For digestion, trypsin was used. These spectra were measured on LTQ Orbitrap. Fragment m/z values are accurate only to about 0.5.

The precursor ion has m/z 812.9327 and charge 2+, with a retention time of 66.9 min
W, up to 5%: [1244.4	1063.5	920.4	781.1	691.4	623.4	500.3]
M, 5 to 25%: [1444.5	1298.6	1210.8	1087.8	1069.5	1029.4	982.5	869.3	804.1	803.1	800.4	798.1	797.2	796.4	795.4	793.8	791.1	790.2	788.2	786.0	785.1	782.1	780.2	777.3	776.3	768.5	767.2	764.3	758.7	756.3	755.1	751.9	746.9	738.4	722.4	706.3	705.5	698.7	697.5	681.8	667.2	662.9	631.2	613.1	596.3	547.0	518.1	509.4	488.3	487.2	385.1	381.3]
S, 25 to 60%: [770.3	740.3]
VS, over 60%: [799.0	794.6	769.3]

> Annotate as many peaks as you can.
y3: 381.3
a5: 487.2
y4: 509.4
y10-H2O^2: 547.0
y5: 596.3
y6: 667.2
y13-H2O^2: 697.5
y13^2: 706.3
b7-H2O: 738.4
b7: 756.3
y7-H2O: 764.3
y7: 782.1
y8: 869.3
y9: 982.5
b10: 1029.4
b12: 1244.4
y12: 1298.6
b14: 1444.5

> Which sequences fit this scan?
NVLSTQLSDASQSLR(+6.02)
Reliability: 99%
Other contenders: none

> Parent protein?
Golgb1 protein (Golgb1, B2RWW2), residues 3042 to 3056.